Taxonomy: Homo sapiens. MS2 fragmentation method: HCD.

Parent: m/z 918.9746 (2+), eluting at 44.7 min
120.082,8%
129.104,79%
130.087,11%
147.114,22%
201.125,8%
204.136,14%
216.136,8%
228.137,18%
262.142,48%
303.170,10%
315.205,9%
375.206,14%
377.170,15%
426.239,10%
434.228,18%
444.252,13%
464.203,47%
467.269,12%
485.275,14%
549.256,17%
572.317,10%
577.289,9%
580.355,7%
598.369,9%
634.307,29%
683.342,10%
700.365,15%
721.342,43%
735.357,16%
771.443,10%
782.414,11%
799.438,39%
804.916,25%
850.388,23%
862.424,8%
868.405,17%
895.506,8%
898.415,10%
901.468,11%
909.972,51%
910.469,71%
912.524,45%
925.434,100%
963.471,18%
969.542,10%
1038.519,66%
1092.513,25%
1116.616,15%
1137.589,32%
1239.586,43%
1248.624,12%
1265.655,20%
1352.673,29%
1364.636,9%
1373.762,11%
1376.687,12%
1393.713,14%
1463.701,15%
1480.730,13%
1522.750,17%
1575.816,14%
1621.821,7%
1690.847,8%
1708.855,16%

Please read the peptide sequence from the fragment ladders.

The precursor is at m/z 918.9746, its charge is 2+, and its neutral mass is 1835.935 Da.

y ions read from the C-terminal end; the starting point is water plus a proton (19.018):
y1 147.114: +128.096 = K
y2 262.142: +115.028 = D
y3 377.170: +115.028 = D
y4 464.203: +87.033 = S
y5 577.289: +113.086 = L/I
y6 634.307: +57.018 = G
y7 721.342: +87.035 = S
y8 868.405: +147.063 = F
y9 925.434: +57.029 = G
y10 1038.519: +113.085 = L/I
y11 1137.589: +99.070 = V
y12 1265.655: +128.066 = Q
y13 1393.713: +128.058 = Q
y14 1522.750: +129.037 = E
y15 1621.821: +99.071 = V
y16 1708.855: +87.034 = S
The gap from the last y ion to the whole peptide (MH+) is 128.09, which corresponds to K

b ladder from the N-terminus, baseline proton = 1.007:
b2 216.136: +215.129 = a gap that fits K + S (order open)
b3 315.205: +99.069 = V
b4 444.252: +129.047 = E
b6 700.365: +256.113 = maybe Q + Q
b7 799.438: +99.073 = V
b8 912.524: +113.086 = L/I
b9 969.542: +57.018 = G
b10 1116.616: +147.074 = F
b? 1373.762: +257.146 = a gap that fits E + K, or R + T (order open)
b? 1575.816: +202.054 = a gap that fits D + S (order open)
b? 1690.847: +115.031 = D
What is left from the last b ion to MH+ less water: 128.08 = K

The peptide matched here is KSVEQQVIGFSGLSDDK; its mass is calculated as 1835.927 Da. Note that the steps do not separate L from I.

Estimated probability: 0.99
Peak identities: 120.082 -> F immonium, 129.104 -> y1-18, 130.087 -> y1-17, 147.114 -> y1, 201.125 -> internal-LS, 216.136 -> b2, 228.137 -> internal-QV, 262.142 -> y2, 315.205 -> b3, 377.170 -> y3, 426.239 -> b4-18, 444.252 -> b4, 464.203 -> y4, 485.275 -> b9^2, 577.289 -> y5, 634.307 -> y6, 683.342 -> b6-17, 700.365 -> b6, 721.342 -> y7, 771.443 -> a7, 782.414 -> b7-17, 799.438 -> b7, 868.405 -> y8, 909.972 -> prec-18^2, 910.469 -> prec-17^2, 912.524 -> b8, 925.434 -> y9, 969.542 -> b9, 1038.519 -> y10, 1116.616 -> b10, 1137.589 -> y11, 1248.624 -> y12-17, 1265.655 -> y12, 1373.762 -> b13, 1376.687 -> y13-17, 1393.713 -> y13, 1522.750 -> y14, 1575.816 -> b15, 1621.821 -> y15, 1690.847 -> b16, 1708.855 -> y16